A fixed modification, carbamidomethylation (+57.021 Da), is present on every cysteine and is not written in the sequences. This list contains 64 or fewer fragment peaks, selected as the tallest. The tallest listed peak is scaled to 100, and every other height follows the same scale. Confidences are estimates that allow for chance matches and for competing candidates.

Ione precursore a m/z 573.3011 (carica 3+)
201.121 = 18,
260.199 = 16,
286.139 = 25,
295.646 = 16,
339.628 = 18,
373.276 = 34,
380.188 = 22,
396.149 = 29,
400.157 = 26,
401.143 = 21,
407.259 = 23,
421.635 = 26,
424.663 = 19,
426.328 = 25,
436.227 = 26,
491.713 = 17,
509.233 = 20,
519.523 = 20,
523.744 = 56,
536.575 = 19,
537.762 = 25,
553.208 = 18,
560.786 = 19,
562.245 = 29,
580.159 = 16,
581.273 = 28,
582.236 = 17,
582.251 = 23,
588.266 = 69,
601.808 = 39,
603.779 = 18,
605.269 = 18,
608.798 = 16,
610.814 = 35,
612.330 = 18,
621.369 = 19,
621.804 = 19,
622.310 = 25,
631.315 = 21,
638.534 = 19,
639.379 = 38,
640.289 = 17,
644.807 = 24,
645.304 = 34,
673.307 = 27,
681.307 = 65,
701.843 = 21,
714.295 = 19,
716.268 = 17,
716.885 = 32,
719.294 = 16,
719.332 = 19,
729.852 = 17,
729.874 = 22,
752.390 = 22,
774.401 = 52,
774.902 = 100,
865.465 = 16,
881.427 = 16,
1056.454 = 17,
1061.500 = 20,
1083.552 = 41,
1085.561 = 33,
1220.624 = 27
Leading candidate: GIDLVHDTVEHELIK
Match probability: 0.99
Runners-up: none
Elemental formula: C76H124N20O25
Theoretical neutral mass: 1716.9046 Da
Error: -13.5 ppm
Intensity explained: 31%
Bonds covered: 8 of 14
Observed mass: 1716.881 Da
Order taken from the database: G1-I2, L4-V5, D7-E10, I14-K15
Marked peaks:
201.121 = 18 = none,
260.199 = 16 = y2,
286.139 = 25 = b3,
295.646 = 16 = none,
339.628 = 18 = none,
373.276 = 34 = y3,
380.188 = 22 = HEL internal,
396.149 = 29 = EHE internal,
400.157 = 26 = none,
401.143 = 21 = none,
407.259 = 23 = none,
421.635 = 26 = none,
424.663 = 19 = none,
426.328 = 25 = none,
436.227 = 26 = none,
491.713 = 17 = none,
509.233 = 20 = EHEL internal,
519.523 = 20 = none,
523.744 = 56 = none,
536.575 = 19 = none,
537.762 = 25 = none,
553.208 = 18 = none,
560.786 = 19 = none,
562.245 = 29 = none,
580.159 = 16 = none,
581.273 = 28 = none,
582.236 = 17 = none,
582.251 = 23 = none,
588.266 = 69 = none,
601.808 = 39 = y10-H2O 2+,
603.779 = 18 = none,
605.269 = 18 = none,
608.798 = 16 = b11 2+,
610.814 = 35 = y10 2+,
612.330 = 18 = none,
621.369 = 19 = y5-H2O,
621.804 = 19 = none,
622.310 = 25 = none,
631.315 = 21 = none,
638.534 = 19 = none,
639.379 = 38 = y5,
640.289 = 17 = none,
644.807 = 24 = none,
645.304 = 34 = none,
673.307 = 27 = b12 2+,
681.307 = 65 = none,
701.843 = 21 = none,
714.295 = 19 = none,
716.268 = 17 = none,
716.885 = 32 = y12 2+,
719.294 = 16 = none,
719.332 = 19 = none,
729.852 = 17 = none,
729.874 = 22 = b13 2+,
752.390 = 22 = none,
774.401 = 52 = y13 2+,
774.902 = 100 = none,
865.465 = 16 = none,
881.427 = 16 = none,
1056.454 = 17 = none,
1061.500 = 20 = b10-H2O,
1083.552 = 41 = y9,
1085.561 = 33 = none,
1220.624 = 27 = y10

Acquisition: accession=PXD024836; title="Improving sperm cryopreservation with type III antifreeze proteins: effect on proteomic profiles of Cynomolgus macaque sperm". Sample details: organism: Macaca fascicularis; material: sperm. Enzymatic digestion was performed using trypsin. What were the spectra measured on? timsTOF Pro.